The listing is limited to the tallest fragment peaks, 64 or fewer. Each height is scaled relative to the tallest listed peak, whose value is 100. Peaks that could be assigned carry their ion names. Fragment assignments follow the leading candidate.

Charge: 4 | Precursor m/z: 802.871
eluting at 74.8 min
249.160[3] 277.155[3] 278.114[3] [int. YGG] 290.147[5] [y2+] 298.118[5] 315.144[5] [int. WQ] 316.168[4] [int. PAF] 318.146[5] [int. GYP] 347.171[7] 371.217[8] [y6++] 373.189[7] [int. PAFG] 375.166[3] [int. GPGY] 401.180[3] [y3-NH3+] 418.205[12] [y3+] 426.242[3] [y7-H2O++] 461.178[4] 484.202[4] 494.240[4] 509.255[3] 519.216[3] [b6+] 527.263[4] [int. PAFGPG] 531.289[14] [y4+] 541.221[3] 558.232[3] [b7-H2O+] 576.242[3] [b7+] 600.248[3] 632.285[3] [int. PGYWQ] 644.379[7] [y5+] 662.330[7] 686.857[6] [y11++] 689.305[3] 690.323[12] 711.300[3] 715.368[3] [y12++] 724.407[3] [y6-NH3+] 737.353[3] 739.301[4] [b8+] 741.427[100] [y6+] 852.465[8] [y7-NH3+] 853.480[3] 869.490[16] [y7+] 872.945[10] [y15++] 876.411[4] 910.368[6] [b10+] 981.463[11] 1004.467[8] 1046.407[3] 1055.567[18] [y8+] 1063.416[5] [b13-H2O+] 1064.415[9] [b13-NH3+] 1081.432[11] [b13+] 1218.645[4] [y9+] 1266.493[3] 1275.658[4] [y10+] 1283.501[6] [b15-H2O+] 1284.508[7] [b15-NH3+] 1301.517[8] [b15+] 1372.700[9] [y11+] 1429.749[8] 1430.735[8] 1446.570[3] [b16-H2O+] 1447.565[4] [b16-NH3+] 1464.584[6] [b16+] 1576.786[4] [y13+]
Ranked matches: {"PSYGGGGYGNGGGYGYPAFGPGYWQPLIQDR": "99%"}
Chemical formula: C149H198N38O43 | Calculated monoisotopic mass: 3207.4475 Da | Bond coverage: 19 of 30 | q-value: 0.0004 | Order not fixed by the main ion series: P1-G6, G9-N10, Y14-G15, P17-A18, D30-R31

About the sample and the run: Enzyme: trypsin. Peptide fragmentation: HCD.